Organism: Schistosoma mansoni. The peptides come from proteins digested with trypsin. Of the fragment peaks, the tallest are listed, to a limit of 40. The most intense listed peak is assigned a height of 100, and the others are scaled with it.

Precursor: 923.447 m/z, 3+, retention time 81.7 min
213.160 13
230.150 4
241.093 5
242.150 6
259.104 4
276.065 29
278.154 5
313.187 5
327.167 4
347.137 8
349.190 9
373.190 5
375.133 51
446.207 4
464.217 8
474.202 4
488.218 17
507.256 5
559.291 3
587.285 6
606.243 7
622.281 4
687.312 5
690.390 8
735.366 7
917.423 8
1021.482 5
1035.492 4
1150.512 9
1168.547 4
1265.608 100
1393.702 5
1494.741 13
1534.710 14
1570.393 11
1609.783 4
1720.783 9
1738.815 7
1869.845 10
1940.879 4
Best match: IVC[+57.0215]DVIQAMEDTKPFSEDLLDAMK
Confidence: secure
Next best: none
Modified residues: carbamidomethylation on C3
Chemical formula: C119H194N28O41S3
Matched intensity: 76%
Residues the ladder does not order: I1-V2, I6-Q7, S16-D18, M23-K24
What each peak is:
213.160 13 b2
230.150 4 int(TK)
241.093 5 n/a
242.150 6 int(IQ)
259.104 4 n/a
276.065 29 int(C[+57.0215]D)
278.154 5 y2
313.187 5 int(IQA)
327.167 4 n/a
347.137 8 n/a
349.190 9 y3
373.190 5 b3
375.133 51 int(VC[+57.0215]D)
446.207 4 y4-H2O
464.217 8 y4
474.202 4 int(VC[+57.0215]DV)
488.218 17 b4
507.256 5 n/a
559.291 3 y5-H2O
587.285 6 b5
606.243 7 n/a
622.281 4 n/a
687.312 5 n/a
690.390 8 y6
735.366 7 n/a
917.423 8 n/a
1021.482 5 y9
1035.492 4 n/a
1150.512 9 n/a
1168.547 4 y10
1265.608 100 y11
1393.702 5 y12
1494.741 13 y13
1534.710 14 n/a
1570.393 11 n/a
1609.783 4 y14
1720.783 9 n/a
1738.815 7 y15
1869.845 10 y16
1940.879 4 y17
Further peaks fit a co-eluting peptide: GNSIAPYTEDWPSTVDNWIDSSWK, 3+, precursor 923.42. Ions: b3 259.104, y4 507.256, y5 622.281, y6 735.366, y8 1035.492, y9 1150.512, y13 1534.710, y14 1720.783